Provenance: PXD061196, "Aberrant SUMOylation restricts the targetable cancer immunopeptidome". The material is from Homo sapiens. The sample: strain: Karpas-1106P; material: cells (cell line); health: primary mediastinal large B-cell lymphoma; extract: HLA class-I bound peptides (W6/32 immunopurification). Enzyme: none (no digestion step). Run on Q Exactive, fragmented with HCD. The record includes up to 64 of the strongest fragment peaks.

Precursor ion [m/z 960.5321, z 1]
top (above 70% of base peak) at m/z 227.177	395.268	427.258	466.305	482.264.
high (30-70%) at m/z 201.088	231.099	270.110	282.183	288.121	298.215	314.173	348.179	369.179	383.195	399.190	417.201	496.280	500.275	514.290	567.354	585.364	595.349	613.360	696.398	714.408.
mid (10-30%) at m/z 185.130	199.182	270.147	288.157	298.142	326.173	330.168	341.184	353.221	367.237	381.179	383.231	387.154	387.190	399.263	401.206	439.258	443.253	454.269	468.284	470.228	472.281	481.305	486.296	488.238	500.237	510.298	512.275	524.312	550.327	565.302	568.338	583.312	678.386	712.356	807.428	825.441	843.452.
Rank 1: LLAESVTEV, secure
Monoisotopic mass: 959.5175 Da
Intensity explained: 46%
Source protein: Cytoplasmic dynein 1 heavy chain 1 (DYNC1H1, Q14204)
Species: Homo sapiens
Fragment matches: b2 = 227.177; b4 = 427.258; b6-H2O = 595.349; b3 = 298.215; b5 = 514.290; b5-H2O = 496.280; internal-LAE = 314.173; y3 = 348.179; b7-H2O = 696.398; internal-AES = 288.121; a6 = 585.364; b6 = 613.360; internal-ESVT = 417.201; b7 = 714.408; internal-AES-H2O = 270.110; a2 = 199.182; b8-H2O = 825.441; a4 = 399.263; internal-LAES = 401.206; y3-H2O = 330.168; b8 = 843.452; internal-SVT = 288.157; a5 = 486.296; internal-AESV = 387.190; internal-SVT-H2O = 270.147